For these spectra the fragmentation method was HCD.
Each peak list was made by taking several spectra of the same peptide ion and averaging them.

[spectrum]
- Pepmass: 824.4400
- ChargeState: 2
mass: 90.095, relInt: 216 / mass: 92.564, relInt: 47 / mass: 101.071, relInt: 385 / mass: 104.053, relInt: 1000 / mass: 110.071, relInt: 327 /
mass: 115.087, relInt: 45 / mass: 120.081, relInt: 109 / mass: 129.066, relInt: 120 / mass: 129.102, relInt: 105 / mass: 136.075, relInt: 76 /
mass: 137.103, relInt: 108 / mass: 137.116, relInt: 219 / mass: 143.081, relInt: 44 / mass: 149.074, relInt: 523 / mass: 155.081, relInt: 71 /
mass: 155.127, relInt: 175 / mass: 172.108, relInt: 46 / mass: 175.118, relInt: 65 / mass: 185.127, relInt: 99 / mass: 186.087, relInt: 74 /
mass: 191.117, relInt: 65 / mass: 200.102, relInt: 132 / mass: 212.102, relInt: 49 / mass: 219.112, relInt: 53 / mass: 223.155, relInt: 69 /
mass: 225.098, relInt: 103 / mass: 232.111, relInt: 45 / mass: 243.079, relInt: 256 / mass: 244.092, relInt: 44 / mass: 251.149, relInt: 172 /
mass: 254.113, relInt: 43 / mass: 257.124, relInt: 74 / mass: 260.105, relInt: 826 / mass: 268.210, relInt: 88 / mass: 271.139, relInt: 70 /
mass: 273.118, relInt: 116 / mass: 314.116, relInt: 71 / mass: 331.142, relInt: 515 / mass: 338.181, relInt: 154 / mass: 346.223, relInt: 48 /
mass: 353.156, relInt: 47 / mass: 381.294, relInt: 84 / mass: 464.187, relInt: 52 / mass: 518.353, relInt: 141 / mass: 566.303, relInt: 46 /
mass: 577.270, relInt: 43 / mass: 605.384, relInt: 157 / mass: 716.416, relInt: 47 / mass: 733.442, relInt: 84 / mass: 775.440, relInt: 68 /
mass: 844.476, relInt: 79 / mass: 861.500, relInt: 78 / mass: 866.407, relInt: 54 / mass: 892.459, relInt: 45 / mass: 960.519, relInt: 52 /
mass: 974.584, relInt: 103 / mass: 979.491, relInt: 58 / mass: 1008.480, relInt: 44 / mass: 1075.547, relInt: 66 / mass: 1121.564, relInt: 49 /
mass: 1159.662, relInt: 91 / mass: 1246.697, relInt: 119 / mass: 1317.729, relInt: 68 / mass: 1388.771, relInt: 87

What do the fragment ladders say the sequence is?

The precursor is at m/z 824.4400, its charge is 2+, and its neutral mass is 1646.865 Da.

y series read C-terminus first; origin at water plus a proton (19.018):
y1 155.127: +136.109 = K(+8.01)
y2 268.210: +113.083 = L/I
y3 381.294: +113.084 = L/I
y4 518.353: +137.059 = H
y5 605.384: +87.031 = S
y6 733.442: +128.058 = Q
y7 861.500: +128.058 = Q
y8 974.584: +113.084 = L/I
y10 1159.662: +185.078 = perhaps A + N, or G + Q (order unknown)
y11 1246.697: +87.035 = S
y12 1317.729: +71.032 = A
y13 1388.771: +71.042 = A
Remaining mass between the last y ion and MH+: 259.10 = perhaps C + R, or M + Q (order unknown)

b series read N-terminus first; origin at a proton (1.007):
b2 260.105: +259.098 = perhaps C + R, or M + Q (order unknown)
b3 331.142: +71.037 = A

These steps get as far as {259.098}AAS{185.078}LQQSHLLK[Label:13C(6)15N(2)], leaving the gaps open. Mass does not tell L from I, so L stands for either.

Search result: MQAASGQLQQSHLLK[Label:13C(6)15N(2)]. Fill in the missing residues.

259.098 = MQ (calculated 259.099)
185.078 = GQ (calculated 185.080)
Peptide mass: 1646.865 Da (calculated).

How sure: confident, 99%
Fragment ions:
* 104.05 = imm M
* 260.11 = b2+
* 331.14 = b3+
* 101.07 = imm Q
* 110.07 = imm H
* 243.08 = b2-NH3+
* 137.12 = y1-H2O+
* 155.13 = y1+
* 251.15 = internal HL
* 605.38 = y5+
* 338.18 = internal SHL
* 518.35 = y4+
* 200.10 = internal QA
* 1246.70 = y11+
* 273.12 = internal SGQ
* 225.10 = internal SH
* 974.58 = y8+
* 1159.66 = y10+
* 268.21 = y2+
* 1388.77 = y13+
* 733.44 = y6+
* 381.29 = y3+
* 844.48 = y7-NH3+
* 861.50 = y7+
* 186.09 = internal GQ
* 257.12 = internal QQ
* 314.12 = b3-NH3+
* 271.14 = internal QAA
* 223.16 = internal HL-CO
* 1317.73 = y12+
* 716.42 = y6-NH3+
* 353.16 = internal QSH
* 172.11 = internal QA-CO
* 115.09 = internal AA-CO
* 232.11 = a2+
* 143.08 = internal AA